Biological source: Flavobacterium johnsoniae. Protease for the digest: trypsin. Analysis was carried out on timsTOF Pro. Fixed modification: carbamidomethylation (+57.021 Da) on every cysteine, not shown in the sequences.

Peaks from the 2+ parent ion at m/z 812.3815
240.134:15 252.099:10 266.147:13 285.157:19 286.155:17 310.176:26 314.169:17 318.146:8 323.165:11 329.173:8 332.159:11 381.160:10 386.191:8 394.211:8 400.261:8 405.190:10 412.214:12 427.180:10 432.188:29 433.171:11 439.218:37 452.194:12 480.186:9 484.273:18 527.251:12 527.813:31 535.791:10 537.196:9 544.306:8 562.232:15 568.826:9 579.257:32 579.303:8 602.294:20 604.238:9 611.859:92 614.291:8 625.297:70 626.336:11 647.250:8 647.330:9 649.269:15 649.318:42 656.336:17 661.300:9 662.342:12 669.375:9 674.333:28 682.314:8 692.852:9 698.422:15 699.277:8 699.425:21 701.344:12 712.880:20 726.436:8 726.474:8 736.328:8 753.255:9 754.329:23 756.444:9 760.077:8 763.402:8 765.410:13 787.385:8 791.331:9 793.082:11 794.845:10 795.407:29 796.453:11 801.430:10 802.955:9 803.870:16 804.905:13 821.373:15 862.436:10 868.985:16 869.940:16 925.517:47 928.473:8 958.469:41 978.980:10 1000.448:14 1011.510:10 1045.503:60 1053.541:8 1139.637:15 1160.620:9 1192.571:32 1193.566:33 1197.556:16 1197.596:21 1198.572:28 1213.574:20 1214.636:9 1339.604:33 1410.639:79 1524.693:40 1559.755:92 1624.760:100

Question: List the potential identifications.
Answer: VNAM[Oxidation]FSYGIWEYK (confident, 99%)

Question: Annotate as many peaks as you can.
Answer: 310.176 -> y2, 439.218 -> y3, 625.297 -> y4, 795.407 -> y6, 958.469 -> y7, 1045.503 -> y8, 1192.571 -> y9, 1339.604 -> y10, 1410.639 -> y11, 1524.693 -> y12, 285.157 -> b3, 432.188 -> b4, 579.257 -> b5, 661.300 -> y10-H2O++, 754.329 -> y12-NH3++, 562.232 -> b5-NH3, 602.294 -> b6-CH4SO, 649.269 -> b6-NH3, 803.870 -> precursor-NH3++, 1193.566 -> y9 13C

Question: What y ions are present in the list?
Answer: y2, y3, y4, y6, y7, y8, y9, y10, y11 and y12.